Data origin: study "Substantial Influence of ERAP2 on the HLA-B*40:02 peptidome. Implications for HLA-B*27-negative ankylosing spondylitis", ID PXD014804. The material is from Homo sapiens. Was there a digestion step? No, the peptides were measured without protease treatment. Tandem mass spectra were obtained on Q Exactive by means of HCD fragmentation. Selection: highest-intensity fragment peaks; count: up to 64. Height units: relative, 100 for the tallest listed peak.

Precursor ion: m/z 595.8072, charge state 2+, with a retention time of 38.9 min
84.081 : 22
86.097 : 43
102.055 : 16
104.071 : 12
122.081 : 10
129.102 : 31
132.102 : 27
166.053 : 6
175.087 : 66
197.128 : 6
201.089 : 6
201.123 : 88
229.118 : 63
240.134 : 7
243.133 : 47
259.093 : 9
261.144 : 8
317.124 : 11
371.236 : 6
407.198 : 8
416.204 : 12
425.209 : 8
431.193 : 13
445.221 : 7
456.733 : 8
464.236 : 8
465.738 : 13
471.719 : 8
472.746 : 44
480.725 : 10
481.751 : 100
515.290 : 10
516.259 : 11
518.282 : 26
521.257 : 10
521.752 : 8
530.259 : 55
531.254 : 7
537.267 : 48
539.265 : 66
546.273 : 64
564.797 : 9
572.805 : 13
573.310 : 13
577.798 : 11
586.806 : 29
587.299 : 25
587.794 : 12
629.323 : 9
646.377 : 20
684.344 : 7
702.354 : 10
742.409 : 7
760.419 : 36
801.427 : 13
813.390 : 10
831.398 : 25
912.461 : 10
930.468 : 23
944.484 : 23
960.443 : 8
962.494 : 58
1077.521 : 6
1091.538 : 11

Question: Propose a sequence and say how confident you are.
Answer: {"LDCVRTIEEL": "99%"}

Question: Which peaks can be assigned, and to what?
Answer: immonium L/I at 86.097; immonium E at 102.055; y1 at 132.102; a2 at 201.123; b2 at 229.118; y2-18 at 243.133; EE internal at 259.093; y2 at 261.144; RTI internal at 371.236; b4 at 431.193; b8-18^2 at 456.733; b8^2 at 465.738; y8-18^2 at 472.746; y8^2 at 481.751; b9-18^2 at 521.257; b9^2 at 530.259; y9^2 at 539.265; precursor-18^2 at 586.806; b5 at 587.299; y6-18 at 742.409; y6 at 760.419; b7 at 801.427; b8-18 at 912.461; b8 at 930.468; y8-18 at 944.484; y8 at 962.494; y9 at 1077.521

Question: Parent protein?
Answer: Terminal uridylyltransferase 7 (TUT7, Q5VYS8), residues 1074 to 1083.